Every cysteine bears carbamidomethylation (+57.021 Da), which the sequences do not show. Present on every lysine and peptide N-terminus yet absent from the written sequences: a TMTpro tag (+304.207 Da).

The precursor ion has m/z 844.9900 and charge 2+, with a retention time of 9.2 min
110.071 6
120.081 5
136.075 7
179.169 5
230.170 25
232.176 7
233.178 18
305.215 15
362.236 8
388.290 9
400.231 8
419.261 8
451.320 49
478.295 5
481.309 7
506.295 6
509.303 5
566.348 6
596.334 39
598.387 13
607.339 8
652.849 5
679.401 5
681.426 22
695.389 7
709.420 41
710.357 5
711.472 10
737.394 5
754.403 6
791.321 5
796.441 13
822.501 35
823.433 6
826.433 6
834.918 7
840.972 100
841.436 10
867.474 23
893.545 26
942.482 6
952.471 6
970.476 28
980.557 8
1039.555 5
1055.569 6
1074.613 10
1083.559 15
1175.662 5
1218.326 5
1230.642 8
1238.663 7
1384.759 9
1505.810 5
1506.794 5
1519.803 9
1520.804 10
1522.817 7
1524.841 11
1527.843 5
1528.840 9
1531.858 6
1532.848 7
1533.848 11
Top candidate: GFSLLATEDK 0.99
Elemental formula: C64[13C]14H127N13[15N]4O23; Monoisotopic mass: 1687.9642 Da; Precursor mass error: +0.7 ppm; Taxon: Homo sapiens; Neutral mass: 1687.965 Da; Order not fixed by the main ion series: none
Fragment assignments:
110.071 6 ?
120.081 5 F immonium
136.075 7 ?
179.169 5 ?
230.170 25 ?
232.176 7 ?
233.178 18 ?
305.215 15 cleaved tag
362.236 8 b1
388.290 9 ?
400.231 8 ?
419.261 8 ?
451.320 49 y1
478.295 5 ?
481.309 7 a2
506.295 6 ?
509.303 5 b2
566.348 6 y2
596.334 39 b3
598.387 13 ?
607.339 8 ?
652.849 5 ?
679.401 5 ?
681.426 22 a4
695.389 7 y3
709.420 41 b4
710.357 5 ?
711.472 10 ?
737.394 5 ?
754.403 6 ?
791.321 5 ?
796.441 13 y4
822.501 35 b5
823.433 6 ?
826.433 6 ?
834.918 7 ?
840.972 100 ?
841.436 10 ?
867.474 23 y5
893.545 26 b6
942.482 6 ?
952.471 6 ?
970.476 28 ?
980.557 8 y6
1039.555 5 ?
1055.569 6 ?
1074.613 10 ?
1083.559 15 ?
1175.662 5 ?
1218.326 5 ?
1230.642 8 ?
1238.663 7 b9
1384.759 9 ?
1505.810 5 ?
1506.794 5 ?
1519.803 9 ?
1520.804 10 ?
1522.817 7 ?
1524.841 11 ?
1527.843 5 ?
1528.840 9 ?
1531.858 6 ?
1532.848 7 ?
1533.848 11 ?

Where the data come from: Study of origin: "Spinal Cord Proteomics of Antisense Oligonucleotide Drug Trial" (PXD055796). Organism: Homo sapiens. Sample conditions: run type: fraction series; material: spinal cord tissue; extract: high-pH reversed-phase peptide fraction; fraction: 06. The peptides result from digestion with trypsin. Run on Orbitrap Astral, fragmented with HCD.